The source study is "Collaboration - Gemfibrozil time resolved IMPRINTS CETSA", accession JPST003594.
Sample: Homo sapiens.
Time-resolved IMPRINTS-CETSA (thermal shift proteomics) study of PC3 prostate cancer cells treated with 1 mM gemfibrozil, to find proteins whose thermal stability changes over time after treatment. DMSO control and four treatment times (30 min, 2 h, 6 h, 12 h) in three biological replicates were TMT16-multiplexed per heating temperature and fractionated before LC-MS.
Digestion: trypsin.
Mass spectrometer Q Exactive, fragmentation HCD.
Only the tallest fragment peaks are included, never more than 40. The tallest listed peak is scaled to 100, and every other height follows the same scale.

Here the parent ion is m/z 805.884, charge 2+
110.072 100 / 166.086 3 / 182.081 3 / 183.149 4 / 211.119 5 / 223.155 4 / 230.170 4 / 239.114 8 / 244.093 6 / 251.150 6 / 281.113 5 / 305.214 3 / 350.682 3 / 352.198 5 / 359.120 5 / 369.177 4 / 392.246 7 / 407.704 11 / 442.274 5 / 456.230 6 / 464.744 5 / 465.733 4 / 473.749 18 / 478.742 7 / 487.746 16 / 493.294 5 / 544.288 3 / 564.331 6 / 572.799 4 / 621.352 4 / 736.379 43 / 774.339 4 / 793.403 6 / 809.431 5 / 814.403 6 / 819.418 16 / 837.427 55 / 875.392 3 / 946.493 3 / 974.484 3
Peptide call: (tmtpro)-STAGDTHLGGEDF
Confidence in the match: secure
Formula: C62[13C]7H104N16[15N]2O26
Theoretical neutral mass: 1609.7545 Da
Intensity explained: 81%
Backbone bonds with an ion: 11 of 12
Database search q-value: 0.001
Observed mass: 1609.753 Da
Cleavage: one end was not made by the enzyme
Order not fixed by the main ion series: G10-E11
Interpreted peaks: y1 = 166.09, y2 = 281.11, y7 = 774.34, y8 = 875.39, b1 = 392.25, b2 = 493.29, b3 = 564.33, b4 = 621.35, b5 = 736.38, b6 = 837.43, b7 = 974.48, b7^2 = 487.75, b8^2 = 544.29, b9^2 = 572.80, b6-H2O = 819.42, b7-H2O^2 = 478.74, a6 = 809.43, a7 = 946.49, internal TH-CO = 211.12, internal HL-CO = 223.16, internal TH = 239.11, internal AGD = 244.09, internal HL = 251.15, internal THL = 352.20, internal GGED = 359.12, imm(H) = 110.07, whole tag = 305.21